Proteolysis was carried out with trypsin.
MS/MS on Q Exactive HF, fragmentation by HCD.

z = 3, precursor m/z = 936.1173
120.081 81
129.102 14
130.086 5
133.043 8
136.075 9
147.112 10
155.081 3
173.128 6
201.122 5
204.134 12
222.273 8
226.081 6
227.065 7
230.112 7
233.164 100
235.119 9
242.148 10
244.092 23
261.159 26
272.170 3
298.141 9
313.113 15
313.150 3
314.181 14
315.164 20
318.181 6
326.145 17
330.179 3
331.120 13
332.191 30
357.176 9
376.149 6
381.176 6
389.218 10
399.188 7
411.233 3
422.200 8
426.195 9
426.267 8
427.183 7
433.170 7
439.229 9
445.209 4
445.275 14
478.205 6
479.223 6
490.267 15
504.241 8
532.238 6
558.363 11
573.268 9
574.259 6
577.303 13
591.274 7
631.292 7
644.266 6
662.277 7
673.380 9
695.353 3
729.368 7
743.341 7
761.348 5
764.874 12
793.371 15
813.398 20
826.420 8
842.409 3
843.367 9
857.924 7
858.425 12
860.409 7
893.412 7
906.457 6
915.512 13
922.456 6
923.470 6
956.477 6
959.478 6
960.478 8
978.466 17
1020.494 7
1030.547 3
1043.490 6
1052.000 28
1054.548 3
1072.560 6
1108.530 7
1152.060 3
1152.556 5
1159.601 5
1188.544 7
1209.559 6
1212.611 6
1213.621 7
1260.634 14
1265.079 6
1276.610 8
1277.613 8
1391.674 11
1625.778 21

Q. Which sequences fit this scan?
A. FIQDSIFGLC[+57.0215]PHMTEDNKDLIQGK
Assignment confidence: very high, 99%

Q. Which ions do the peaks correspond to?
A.
147.112	y(1)
204.134	y(2)
332.191	y(3)
445.275	y(4)
558.363	y(5)
673.380	y(6)
915.512	y(8)
1030.547	y(9)
1159.601	y(10)
1260.634	y(11)
1391.674	y(12)
764.874	y(13)(2+)
1625.778	y(14)
813.398	y(14)(2+)
893.412	y(15)(2+)
978.466	y(17)(2+)
1052.000	y(18)(2+)
1108.530	y(19)(2+)
1152.060	y(20)(2+)
1209.559	y(21)(2+)
261.159	b(2)
389.218	b(3)
504.241	b(4)
591.274	b(5)
129.102	y(1)-H2O
130.086	y(1)-NH3
314.181	y(3)-H2O
315.164	y(3)-NH3
1043.490	y(18)-NH3(2+)
1265.079	y(22)-NH3(2+)
573.268	b(5)-H2O
233.164	a(2)
173.128	internal SI-CO
201.122	internal SI
235.119	internal PH
242.148	internal IQ
244.092	internal QD
313.113	internal QDS-H2O
318.181	internal IFG
331.120	internal QDS
357.176	internal IQD
120.081	immonium F
133.043	immonium C(cam)
1152.556	y(20)(2+)+i

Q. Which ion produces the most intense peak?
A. m/z 233.164 represents a(2), namely the first 2 residues (FI), charge 1+, minus CO.

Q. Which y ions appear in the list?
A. y1, y2, y3, y4, y5, y6, y8, y9, y10, y11, y12, y13, y14, y15, y17, y18, y19, y20 and y21.

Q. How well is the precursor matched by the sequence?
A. Error -5.9 ppm vs. calculated m/z 936.1228.

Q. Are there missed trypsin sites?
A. missed=1; after K18.